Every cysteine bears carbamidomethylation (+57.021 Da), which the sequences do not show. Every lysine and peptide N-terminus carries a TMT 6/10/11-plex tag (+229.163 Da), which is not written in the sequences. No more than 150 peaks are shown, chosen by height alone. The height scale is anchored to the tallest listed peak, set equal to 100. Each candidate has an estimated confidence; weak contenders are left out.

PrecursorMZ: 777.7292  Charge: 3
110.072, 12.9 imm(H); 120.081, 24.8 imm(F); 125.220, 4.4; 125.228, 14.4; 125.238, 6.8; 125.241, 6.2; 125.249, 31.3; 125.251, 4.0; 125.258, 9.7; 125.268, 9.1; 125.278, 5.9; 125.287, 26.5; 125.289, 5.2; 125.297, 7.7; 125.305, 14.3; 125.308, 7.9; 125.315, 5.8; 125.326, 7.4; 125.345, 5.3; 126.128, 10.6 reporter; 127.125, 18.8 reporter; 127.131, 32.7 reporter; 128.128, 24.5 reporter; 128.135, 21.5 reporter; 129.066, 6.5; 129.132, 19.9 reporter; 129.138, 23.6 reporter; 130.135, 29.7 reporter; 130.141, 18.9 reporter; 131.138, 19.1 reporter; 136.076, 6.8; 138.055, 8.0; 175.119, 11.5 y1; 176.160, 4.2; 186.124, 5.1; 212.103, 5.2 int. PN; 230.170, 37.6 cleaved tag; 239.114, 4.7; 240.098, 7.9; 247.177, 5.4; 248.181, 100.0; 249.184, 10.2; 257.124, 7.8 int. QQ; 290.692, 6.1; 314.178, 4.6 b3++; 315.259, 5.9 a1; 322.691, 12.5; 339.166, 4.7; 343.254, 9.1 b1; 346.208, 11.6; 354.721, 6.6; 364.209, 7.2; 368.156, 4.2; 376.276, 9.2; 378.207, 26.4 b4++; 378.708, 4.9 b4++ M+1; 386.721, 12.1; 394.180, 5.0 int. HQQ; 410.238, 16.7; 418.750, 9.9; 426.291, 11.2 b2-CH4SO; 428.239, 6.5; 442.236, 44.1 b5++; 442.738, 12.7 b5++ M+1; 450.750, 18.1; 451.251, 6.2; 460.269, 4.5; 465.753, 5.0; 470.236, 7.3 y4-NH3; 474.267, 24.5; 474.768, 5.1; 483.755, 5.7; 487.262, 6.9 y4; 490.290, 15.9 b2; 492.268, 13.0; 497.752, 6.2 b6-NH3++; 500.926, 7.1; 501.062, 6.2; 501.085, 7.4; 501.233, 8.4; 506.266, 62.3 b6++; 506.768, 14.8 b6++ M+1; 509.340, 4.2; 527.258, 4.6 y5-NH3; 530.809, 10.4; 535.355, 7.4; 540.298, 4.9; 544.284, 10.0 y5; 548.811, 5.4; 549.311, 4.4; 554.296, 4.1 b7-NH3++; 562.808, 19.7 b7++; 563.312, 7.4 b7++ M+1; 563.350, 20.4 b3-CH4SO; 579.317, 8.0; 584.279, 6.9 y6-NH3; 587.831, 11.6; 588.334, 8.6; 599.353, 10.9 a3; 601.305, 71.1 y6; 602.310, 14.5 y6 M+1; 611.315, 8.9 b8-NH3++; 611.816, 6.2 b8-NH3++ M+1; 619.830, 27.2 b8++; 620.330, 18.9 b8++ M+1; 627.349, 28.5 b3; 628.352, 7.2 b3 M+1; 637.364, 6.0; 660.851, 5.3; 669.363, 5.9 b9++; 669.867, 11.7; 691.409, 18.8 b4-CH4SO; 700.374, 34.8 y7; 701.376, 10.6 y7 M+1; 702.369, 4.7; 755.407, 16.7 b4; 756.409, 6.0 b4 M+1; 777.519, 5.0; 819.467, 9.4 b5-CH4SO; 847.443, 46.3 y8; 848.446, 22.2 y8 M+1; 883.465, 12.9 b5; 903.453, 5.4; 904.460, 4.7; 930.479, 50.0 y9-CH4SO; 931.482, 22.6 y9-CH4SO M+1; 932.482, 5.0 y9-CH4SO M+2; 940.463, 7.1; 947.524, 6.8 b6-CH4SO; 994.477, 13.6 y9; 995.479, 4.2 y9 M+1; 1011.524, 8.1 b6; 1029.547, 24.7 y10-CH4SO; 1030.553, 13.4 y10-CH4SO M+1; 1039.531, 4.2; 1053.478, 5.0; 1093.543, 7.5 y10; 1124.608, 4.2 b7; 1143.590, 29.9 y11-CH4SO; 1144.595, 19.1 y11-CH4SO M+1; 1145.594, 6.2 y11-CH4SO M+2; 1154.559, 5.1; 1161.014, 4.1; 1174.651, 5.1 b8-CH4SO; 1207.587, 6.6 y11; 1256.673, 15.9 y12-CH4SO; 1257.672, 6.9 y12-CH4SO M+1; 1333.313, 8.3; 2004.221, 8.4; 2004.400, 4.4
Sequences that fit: {"LM[+15.9949]HQQQLNVM[+15.9949]FVGGPNTR": 0.90}
Chemical formula: C97[13C]4H164N29[15N]O29S2; Precursor mass error: -7.2 ppm; Backbone bonds with an ion: 15 of 17; Protein match: 3-hydroxyanthranilate 3,4-dioxygenase (HAAO, A0A8C5FWD2)

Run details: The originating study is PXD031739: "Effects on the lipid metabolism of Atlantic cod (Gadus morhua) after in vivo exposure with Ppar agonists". Taxonomy: Gadus morhua. Conditions of this sample: material: liver. The peptides come from proteins digested with trypsin. Instrument: Q Exactive (fragmentation by HCD).